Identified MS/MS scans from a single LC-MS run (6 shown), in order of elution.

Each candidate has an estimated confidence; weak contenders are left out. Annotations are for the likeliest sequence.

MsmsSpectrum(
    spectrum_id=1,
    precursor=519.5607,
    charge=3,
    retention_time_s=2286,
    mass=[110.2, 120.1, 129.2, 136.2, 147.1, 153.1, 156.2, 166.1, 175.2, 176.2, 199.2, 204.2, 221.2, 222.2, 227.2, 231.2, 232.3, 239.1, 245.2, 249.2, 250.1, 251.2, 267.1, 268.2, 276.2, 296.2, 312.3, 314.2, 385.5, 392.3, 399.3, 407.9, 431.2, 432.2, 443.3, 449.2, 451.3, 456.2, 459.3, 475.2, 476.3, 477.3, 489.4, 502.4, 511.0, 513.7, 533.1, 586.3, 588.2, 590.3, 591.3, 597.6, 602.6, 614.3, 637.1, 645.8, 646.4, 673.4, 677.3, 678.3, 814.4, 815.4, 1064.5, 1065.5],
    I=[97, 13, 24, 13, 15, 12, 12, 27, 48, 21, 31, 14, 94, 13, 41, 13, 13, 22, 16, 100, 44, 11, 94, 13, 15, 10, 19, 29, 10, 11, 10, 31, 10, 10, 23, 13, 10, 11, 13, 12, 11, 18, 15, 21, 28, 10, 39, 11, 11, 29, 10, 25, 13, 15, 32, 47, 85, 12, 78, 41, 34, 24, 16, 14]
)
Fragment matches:
249.2	b2-H2O
110.2	immonium H
267.1	b2
677.3	y5
175.2	y1
645.8	y10++
678.3	y5 isotope
533.1	y8++
814.4	y6
407.9	y6++
590.3	y4
597.6	y9++
443.3	y3
239.1	a2
312.3	y2
1064.5	y8
614.3	b10-H2O++
489.4	y7++
136.2	immonium Y
120.1	immonium F
475.2	b4-H2O or b8-H2O++
591.3	y4 isotope
513.7	precursor-H2O+++
Plausible peptides: {"EHPESYHSFMHR": 0.99}
PTMs: none | Monoisotopic mass: 1555.6626 Da | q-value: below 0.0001

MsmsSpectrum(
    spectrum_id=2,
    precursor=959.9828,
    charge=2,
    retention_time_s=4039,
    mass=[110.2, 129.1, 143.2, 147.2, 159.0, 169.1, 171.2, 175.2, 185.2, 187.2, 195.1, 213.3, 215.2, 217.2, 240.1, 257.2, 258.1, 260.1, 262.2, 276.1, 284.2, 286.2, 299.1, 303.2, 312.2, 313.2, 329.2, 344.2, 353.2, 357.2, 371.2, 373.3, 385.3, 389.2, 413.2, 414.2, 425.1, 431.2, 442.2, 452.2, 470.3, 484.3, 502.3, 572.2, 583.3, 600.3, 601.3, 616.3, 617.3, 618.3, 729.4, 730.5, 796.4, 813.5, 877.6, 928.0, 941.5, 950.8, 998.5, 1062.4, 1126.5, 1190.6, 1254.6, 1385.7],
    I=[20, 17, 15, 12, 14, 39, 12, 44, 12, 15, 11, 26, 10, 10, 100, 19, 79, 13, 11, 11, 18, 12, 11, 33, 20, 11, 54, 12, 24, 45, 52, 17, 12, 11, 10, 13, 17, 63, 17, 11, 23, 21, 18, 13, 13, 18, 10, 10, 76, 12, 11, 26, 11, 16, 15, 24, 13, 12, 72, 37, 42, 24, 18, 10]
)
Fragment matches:
240.1	b3-H2O
258.1	b3
617.3	y4
431.2	y3
329.2	a4
357.2	b4
175.2	y1
169.1	b2-H2O
1062.4	y8
303.2	y2
730.5	y5
1190.6	y9
470.3	b5
600.3	y4-NH3
442.2	a5
187.2	b2
877.6	y6
414.2	y3-NH3
583.3	b6-H2O
618.3	y4 isotope
286.2	y2-NH3
452.2	b5-H2O
729.4	b7
601.3	b6
413.2	y3-H2O
Plausible peptides: {"VSAVLMQQGQM(+15.99)IWQQR": 0.99}
PTMs: oxidation on M11 | Monoisotopic mass: 1917.9553 Da | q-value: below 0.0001

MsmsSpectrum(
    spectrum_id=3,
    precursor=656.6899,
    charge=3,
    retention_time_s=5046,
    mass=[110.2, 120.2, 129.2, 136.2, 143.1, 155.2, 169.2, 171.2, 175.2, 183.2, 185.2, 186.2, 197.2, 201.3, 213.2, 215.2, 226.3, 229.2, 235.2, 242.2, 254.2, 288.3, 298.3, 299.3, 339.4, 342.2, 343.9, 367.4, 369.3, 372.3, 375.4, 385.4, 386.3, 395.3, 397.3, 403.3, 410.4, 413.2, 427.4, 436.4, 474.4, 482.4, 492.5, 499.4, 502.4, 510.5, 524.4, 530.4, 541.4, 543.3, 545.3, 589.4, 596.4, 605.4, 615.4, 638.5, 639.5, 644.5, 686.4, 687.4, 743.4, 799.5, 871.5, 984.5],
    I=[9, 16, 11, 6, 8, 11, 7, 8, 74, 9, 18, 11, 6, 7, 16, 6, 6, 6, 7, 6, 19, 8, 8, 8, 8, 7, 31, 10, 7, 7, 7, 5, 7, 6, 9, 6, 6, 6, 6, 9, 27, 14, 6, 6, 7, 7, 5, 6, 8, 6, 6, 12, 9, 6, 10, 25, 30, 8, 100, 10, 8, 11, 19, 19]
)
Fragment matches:
686.4	y6
175.2	y1
343.9	y6++
474.4	y4
984.5	b8 or y9
871.5	b7
185.2	a2
213.2	b2
589.4	y5
799.5	y7
687.4	y6 isotope
615.4	b5
436.4	b7++
288.3	y2
743.4	b6
502.4	b4
375.4	y3
342.2	b3
Plausible peptides: {"LVEC(+57.02)LQQLGQIPDVSLR": 0.99}
PTMs: carbamidomethylation on C4 | Monoisotopic mass: 1967.0510 Da | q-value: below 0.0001

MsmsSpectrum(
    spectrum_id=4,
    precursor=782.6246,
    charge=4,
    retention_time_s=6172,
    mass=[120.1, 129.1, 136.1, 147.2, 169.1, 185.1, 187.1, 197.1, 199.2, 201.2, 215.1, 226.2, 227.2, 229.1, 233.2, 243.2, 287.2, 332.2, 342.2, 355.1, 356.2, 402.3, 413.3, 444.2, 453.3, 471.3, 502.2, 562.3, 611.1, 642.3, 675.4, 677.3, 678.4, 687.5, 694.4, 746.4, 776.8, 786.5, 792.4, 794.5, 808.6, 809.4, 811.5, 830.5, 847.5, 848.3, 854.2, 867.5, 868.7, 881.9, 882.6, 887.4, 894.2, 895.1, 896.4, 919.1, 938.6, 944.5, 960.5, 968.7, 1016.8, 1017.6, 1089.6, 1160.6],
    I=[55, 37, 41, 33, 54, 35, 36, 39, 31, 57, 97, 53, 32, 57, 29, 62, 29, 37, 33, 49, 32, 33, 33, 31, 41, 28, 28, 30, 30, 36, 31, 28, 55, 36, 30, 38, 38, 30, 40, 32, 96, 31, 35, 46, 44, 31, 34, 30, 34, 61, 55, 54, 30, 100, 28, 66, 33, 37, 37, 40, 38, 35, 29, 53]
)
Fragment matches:
919.1	y17++
120.1	immonium F
1160.6	y11
847.5	y8
968.7	y18++
746.4	y7
332.2	y3
129.1	y1-H2O
960.5	y9
187.1	b2
868.7	y16++
402.3	b4
147.2	y1
675.4	y6
562.3	y5
1089.6	y10
Plausible peptides: {"ADNTM(+15.99)FIGNDPVTDDTMIAELTALTEGKK": 0.99}
PTMs: oxidation on M5 | Monoisotopic mass: 3126.4737 Da | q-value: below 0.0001

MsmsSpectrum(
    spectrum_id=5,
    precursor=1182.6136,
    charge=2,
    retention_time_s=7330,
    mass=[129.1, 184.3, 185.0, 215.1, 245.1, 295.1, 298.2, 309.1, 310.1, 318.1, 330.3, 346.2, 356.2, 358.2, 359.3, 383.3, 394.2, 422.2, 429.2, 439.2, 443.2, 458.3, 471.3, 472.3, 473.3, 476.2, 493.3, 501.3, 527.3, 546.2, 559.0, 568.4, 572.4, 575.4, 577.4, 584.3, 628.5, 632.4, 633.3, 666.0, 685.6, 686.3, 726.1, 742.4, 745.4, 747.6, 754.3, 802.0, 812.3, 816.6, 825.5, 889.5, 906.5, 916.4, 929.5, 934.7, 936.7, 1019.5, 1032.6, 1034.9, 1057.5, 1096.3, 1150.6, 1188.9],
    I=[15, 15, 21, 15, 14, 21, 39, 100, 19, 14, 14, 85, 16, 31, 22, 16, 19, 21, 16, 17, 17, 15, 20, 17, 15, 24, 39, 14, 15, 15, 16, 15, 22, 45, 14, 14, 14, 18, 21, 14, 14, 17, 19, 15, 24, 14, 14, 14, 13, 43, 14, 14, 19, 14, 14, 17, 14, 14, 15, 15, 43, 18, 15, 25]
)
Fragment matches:
346.2	b3
575.4	y5
816.6	y8
1057.5	y11
493.3	b4
745.4	y7
359.3	y3
572.4	b5-H2O
471.3	y4-NH3
129.1	y1-H2O
936.7	y19++
929.5	y9
889.5	b8
318.1	a3
Plausible peptides: {"VVM(+15.99)M(+15.99)PLDASSLMGAIAGISELVK": 0.90}
PTMs: oxidation on M3 and oxidation on M4 | Monoisotopic mass: 2363.2150 Da | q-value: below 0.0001

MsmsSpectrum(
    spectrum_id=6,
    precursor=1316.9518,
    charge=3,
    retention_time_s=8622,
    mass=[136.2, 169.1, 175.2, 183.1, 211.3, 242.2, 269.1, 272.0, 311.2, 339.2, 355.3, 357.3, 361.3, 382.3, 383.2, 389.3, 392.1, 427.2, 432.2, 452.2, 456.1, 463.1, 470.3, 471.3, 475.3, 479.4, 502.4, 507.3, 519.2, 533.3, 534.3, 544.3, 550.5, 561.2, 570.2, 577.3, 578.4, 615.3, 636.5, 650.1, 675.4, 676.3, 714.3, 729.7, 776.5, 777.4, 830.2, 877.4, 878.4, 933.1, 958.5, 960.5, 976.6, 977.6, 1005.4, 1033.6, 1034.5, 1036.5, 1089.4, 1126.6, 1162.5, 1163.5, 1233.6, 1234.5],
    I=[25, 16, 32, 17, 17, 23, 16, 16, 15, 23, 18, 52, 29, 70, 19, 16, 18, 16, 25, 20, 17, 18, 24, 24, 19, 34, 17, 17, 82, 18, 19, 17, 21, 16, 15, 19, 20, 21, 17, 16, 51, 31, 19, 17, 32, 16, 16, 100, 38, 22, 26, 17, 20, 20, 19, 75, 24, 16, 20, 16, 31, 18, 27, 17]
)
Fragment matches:
877.4	y9
519.2	y5
1033.6	y11
357.3	b3
675.4	y7
878.4	y9 isotope
776.5	y8
175.2	y1
1162.5	y12
361.3	y3
1233.6	y13
958.5	y10-H2O
136.2	immonium Y
432.2	y4
470.3	b4
1034.5	y11 isotope
339.2	b3-H2O
242.2	b2
976.6	y10
452.2	b4-H2O
1089.4	b9
714.3	b6
1163.5	y12 isotope
1234.5	y13 isotope
960.5	b8
777.4	y8 isotope
Plausible peptides: {"QLDLPM(+15.99)M(+15.99)VENNTSAYGTGFTVTIEAAEGVTTGVSAADR": 0.90}
PTMs: oxidation on M6 and oxidation on M7 | Monoisotopic mass: 3947.8405 Da | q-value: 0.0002

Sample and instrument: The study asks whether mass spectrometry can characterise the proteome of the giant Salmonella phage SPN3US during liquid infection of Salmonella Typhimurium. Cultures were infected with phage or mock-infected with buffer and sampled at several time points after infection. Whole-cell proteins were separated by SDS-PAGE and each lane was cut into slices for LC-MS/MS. The sample: organism: Salmonella enterica serovar Typhimurium; material: cells; medium: M9CA medium with glucose. Proteolytic enzyme: trypsin. Mass spectrometer used: Orbitrap Fusion Lumos. Expect fragment mass errors of up to 0.5 m/z.